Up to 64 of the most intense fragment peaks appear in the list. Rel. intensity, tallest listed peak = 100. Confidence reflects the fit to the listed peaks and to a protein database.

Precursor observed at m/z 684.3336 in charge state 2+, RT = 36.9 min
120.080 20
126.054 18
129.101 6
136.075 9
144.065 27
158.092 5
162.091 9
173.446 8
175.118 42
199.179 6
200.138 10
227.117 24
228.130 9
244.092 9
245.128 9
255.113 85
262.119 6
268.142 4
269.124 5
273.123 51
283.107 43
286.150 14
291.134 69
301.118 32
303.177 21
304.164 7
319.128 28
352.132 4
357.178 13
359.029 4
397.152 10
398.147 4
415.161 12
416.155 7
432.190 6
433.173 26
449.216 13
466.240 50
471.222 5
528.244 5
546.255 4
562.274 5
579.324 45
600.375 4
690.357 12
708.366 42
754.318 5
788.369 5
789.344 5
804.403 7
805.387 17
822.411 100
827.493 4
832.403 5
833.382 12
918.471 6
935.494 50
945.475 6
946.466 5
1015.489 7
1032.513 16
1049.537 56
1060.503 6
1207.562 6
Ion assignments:
| m/z | ion |
|---|---|
| 120.080 | imm(F) |
| 136.075 | imm(Y) |
| 144.065 | a1 |
| 158.092 | y1-NH3 |
| 175.118 | y1 |
| 244.092 | NE internal |
| 262.119 | FN internal |
| 286.150 | y2-NH3 |
| 291.134 | a2 |
| 301.118 | b2-H2O |
| 303.177 | y2 |
| 319.128 | b2 |
| 357.178 | LNE internal |
| 415.161 | b3-H2O |
| 433.173 | b3 |
| 449.216 | y3-NH3 |
| 466.240 | y3 |
| 471.222 | NLNE internal |
| 528.244 | b4-H2O |
| 546.255 | b4 |
| 579.324 | y4 |
| 690.357 | y5-H2O |
| 708.366 | y5 |
| 789.344 | b6 |
| 804.403 | y6-H2O |
| 805.387 | y6-NH3 |
| 822.411 | y6 |
| 918.471 | y7-NH3 |
| 935.494 | y7 |
| 1032.513 | y8-NH3 |
| 1049.537 | y8 |
Proposed peptide: [+42.0106]-EFNLNELYQR
Estimated confidence: 0.85
Modifications: acetylation on the N-terminus
Formula: C61H90N16O20
Calculated mass: 1366.6517 Da
Explained intensity: 66%
Bond coverage: 8 of 9
Protein: Thioredoxin-related transmembrane protein 2 (Tmx2, Q9D710)
Location: 254-263
Taxon: Mus musculus
Neutral mass: 1366.653 Da

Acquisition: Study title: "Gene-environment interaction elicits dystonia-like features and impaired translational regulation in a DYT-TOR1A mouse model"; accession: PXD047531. Sample organism: Mus musculus. The sample: material: cerebral cortex; treatment: naive (no nerve injury); fraction: 5. The digesting enzyme was trypsin. Instrument = Orbitrap Fusion; fragmentation = HCD.